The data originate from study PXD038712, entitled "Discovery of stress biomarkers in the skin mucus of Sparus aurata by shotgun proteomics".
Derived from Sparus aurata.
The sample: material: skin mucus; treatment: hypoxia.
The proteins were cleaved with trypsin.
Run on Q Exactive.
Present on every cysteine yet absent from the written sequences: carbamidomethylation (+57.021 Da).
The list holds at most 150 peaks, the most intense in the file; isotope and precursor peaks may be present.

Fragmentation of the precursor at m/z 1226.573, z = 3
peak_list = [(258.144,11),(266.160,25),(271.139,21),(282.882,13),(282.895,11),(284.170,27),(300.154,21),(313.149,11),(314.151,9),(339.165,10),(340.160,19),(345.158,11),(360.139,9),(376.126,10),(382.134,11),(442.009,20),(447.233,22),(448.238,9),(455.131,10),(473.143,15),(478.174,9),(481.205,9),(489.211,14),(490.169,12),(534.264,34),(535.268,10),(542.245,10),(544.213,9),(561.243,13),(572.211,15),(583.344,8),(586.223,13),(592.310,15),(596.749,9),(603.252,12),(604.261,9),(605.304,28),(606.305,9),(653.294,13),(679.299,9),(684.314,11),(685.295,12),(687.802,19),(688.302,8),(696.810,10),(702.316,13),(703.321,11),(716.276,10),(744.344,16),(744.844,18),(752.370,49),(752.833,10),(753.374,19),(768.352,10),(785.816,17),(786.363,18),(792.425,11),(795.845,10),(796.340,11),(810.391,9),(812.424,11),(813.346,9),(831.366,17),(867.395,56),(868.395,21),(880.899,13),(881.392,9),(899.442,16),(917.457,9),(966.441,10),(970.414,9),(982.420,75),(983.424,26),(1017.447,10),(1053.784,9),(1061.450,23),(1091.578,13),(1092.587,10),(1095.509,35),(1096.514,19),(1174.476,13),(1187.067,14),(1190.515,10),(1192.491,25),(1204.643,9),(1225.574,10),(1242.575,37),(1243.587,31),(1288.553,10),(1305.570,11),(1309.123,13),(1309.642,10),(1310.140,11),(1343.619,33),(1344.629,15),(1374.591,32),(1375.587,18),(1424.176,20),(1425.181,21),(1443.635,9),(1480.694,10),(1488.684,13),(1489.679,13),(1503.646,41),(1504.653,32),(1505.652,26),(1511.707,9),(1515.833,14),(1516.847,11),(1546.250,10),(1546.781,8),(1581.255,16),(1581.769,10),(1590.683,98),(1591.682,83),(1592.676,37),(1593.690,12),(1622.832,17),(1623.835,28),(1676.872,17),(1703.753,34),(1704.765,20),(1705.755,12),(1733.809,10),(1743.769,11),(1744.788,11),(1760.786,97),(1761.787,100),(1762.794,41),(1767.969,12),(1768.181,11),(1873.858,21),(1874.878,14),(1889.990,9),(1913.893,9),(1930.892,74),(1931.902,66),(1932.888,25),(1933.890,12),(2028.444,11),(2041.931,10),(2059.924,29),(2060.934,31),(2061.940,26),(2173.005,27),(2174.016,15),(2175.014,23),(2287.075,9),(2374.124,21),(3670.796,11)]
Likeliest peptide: VNGSCALETEMLSLLEGLGLSCTFIDDFASYHK
Confidence in the match: 99%
Other contenders: -
PTMs: only the fixed ones
Elemental formula: C160H249N39O54S3
Share of listed intensity explained: 67%
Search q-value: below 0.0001
Protein match: protein-arginine deiminase (PADI1, A0A671YIK1)
Location: 639-671
Protein's organism: Sparus aurata
Order not shown by the fragments: V1-G3, S4-L7, T9-E10, S13-L14, H32-K33
Peak labels:
284.170,y2
447.233,y3
534.264,y4
605.304,y5
752.370,y6
867.395,y7
982.420,y8
1095.509,y9
1242.575,y10
1343.619,y11
1503.646,y12
1590.683,y13
795.845,y13^2
1703.753,y14
1760.786,y15
880.899,y15^2
1873.858,y16
1930.892,y17
2059.924,y18
2173.005,y19
1187.067,y21^2
1309.123,y23^2
1424.176,y25^2
1488.684,y26^2
271.139,b3
702.316,b7
831.366,b8
1061.450,b10
1192.491,b11
1305.570,b12
266.160,y2-H2O
1743.769,y15-NH3
2041.931,y18-H2O
340.160,b4-H2O
572.211,b6-NH3
684.314,b7-H2O
685.295,b7-NH3
813.346,b8-H2O
1174.476,b11-H2O
1288.553,b12-NH3
1374.591,b13-H2O
258.144,int(GLS)
300.154,int(LEG)
345.158,int(CAL)
360.139,int(ETE)
376.126,int(GSCA)
448.238,y3+i
535.268,y4+i
606.305,y5+i
703.321,b7+i
753.374,y6+i
796.340,y13^2+i
868.395,y7+i
983.424,y8+i
1096.514,y9+i
1243.587,y10+i
1344.629,y11+i
1375.587,b13-H2O+i
1504.653,y12+i
1505.652,y12+2i
1591.682,y13+i
1592.676,y13+2i
1593.690,y13+3i
1704.765,y14+i
1705.755,y14+2i
1761.787,y15+i
1762.794,y15+2i
1931.902,y17+i
2060.934,y18+i
2061.940,y18+2i
2174.016,y19+i
2175.014,y19+2i